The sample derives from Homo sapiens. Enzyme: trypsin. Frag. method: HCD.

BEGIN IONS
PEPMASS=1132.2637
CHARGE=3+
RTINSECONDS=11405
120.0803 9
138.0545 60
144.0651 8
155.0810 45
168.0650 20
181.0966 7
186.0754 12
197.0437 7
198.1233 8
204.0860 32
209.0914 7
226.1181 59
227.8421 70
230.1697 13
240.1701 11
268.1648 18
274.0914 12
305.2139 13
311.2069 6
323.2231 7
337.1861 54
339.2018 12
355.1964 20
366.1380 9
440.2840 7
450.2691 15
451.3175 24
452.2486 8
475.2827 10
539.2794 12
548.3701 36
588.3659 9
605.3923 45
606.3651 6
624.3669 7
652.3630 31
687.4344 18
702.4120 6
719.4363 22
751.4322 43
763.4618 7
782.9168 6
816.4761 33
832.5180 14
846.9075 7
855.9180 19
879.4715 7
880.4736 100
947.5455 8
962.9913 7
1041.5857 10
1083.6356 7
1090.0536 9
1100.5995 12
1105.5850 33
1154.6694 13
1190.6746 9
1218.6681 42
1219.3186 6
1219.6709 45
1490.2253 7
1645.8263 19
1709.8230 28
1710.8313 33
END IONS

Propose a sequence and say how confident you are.
(+304.21)-M(+15.99)SLVEPQIPGISIPTDTSNM(+15.99)DLNGPK(+304.21)
Conf.: confident, 99%

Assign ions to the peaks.
b5: 880.4736
y3: 605.3923
b8+i: 1219.6709
b4: 751.4322
b8: 1218.6681
y2: 548.3701
y13+i: 1710.8313
b7: 1105.5850
b5-CH4SO: 816.4761
b3: 652.3630
y13: 1709.8230
y1: 451.3175
y4: 719.4363
int. PGIS: 355.1964
y13-CH4SO: 1645.8263
b4-CH4SO: 687.4344
int. IPG: 268.1648
y5: 832.5180
whole tag: 305.2139
b8-CH4SO: 1154.6694
b2: 539.2794
int. PQI: 339.2018
b7-CH4SO: 1041.5857
b2-CH4SO: 475.2827
a8: 1190.6746
y3-NH3: 588.3659
b1: 452.2486
y6: 947.5455
y13-NH3^2: 846.9075
a3: 624.3669
y4-NH3: 702.4120